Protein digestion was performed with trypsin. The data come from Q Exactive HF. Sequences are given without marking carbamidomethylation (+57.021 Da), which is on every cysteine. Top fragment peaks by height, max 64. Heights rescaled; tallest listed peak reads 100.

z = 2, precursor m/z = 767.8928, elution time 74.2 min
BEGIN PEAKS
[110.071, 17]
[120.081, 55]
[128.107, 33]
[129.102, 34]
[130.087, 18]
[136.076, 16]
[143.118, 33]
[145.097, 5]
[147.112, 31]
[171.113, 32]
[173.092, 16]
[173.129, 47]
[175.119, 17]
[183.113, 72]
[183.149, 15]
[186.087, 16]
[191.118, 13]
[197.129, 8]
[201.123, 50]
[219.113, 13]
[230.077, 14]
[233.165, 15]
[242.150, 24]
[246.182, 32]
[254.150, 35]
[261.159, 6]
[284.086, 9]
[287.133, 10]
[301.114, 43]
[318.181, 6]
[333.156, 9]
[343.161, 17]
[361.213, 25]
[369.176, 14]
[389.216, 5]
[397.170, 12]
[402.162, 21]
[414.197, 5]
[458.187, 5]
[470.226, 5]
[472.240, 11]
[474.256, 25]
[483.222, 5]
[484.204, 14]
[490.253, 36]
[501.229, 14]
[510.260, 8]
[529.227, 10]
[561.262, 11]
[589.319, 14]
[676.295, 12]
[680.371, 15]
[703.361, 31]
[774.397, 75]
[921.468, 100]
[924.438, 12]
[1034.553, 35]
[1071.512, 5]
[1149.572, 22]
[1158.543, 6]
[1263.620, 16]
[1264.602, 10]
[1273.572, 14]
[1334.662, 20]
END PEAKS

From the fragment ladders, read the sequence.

The precursor, m/z 767.8928 with charge state 2+, has neutral mass 1533.771 Da.

y-ion series, C-terminus onward, starting at 19.018 (water plus a proton):
y1 147.112: +128.094 = K
y2 246.182: +99.070 = V
y3 361.213: +115.031 = D
y4 490.253: +129.040 = E
y5 589.319: +99.066 = V
y6 703.361: +114.042 = N
y7 774.397: +71.036 = A
y8 921.468: +147.071 = F
y9 1034.553: +113.085 = L/I
y10 1149.572: +115.019 = D
y11 1263.620: +114.048 = N
y12 1334.662: +71.042 = A
How far from the last y ion to MH+? 200.12 = a gap, perhaps L/I + S, or T + V

The b series goes from the N-terminus, and its starting value is a proton (1.007):
b2 201.123: +200.116 = a gap, perhaps L/I + S, or T + V
b? 501.229: +300.106 = a gap, perhaps H + Y, or N + W

From these steps alone: <gap 200.116>ANDLFANVEDVK. Read L as L or I.

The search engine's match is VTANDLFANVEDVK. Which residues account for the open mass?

Gap 200.116 -> VT (200.116)
Calculated mass 1533.767 Da; observed 1533.771 Da.

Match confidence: almost certain, 99%
Peak assignments:
y(1): 147.112
y(2): 246.182
y(3): 361.213
y(4): 490.253
y(5): 589.319
y(6): 703.361
y(7): 774.397
y(8): 921.468
y(9): 1034.553
y(10): 1149.572
y(11): 1263.620
y(12): 1334.662
b(2): 201.123
b(5): 501.229
y(1)-H2O: 129.102
y(1)-NH3: 130.087
y(4)-H2O: 472.240
b(2)-H2O: 183.113
b(3)-H2O: 254.150
b(4)-NH3: 369.176
b(5)-H2O: 483.222
b(5)-NH3: 484.204
a(2): 173.129
TA-CO internal: 145.097
TA internal: 173.092
AN internal: 186.087
FA-CO internal: 191.118
FA internal: 219.113
ND internal: 230.077
TAN internal: 287.133
AND internal: 301.114
FAN internal: 333.156
NDL internal: 343.161
TAND internal: 402.162
ANDL internal: 414.197
NVED internal: 458.187
immonium F: 120.081
Apparently also in the isolation window: IFDSFEDGIYATR (2+, m/z 767.36): y(1) 175.119, b(2) 261.159, y(6) 680.371, y(8) 924.438, y(9) 1071.512, y(10) 1158.543, y(11) 1273.572